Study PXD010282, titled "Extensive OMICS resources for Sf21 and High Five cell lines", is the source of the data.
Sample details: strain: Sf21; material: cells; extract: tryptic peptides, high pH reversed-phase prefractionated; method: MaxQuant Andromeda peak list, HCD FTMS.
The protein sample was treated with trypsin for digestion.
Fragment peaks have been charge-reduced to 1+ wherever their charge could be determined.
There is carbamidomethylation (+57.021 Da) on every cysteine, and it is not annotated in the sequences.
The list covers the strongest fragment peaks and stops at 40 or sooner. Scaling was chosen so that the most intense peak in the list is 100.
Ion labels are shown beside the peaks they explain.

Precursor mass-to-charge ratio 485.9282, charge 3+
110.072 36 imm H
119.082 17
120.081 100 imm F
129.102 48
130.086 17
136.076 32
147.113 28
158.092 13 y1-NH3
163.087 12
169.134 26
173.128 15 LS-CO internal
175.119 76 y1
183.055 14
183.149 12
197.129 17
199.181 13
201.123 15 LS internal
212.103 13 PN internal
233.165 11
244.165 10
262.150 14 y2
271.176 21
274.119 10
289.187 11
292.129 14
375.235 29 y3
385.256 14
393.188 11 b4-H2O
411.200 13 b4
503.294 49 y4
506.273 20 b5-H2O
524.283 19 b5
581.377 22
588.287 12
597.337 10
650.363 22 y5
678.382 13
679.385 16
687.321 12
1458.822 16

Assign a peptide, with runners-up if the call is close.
{"TAHTLPNAFQLSR": "99%"}

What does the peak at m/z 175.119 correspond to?
m/z: 175.119 | Ion: y1 | Description: the last residue (R), charge 1+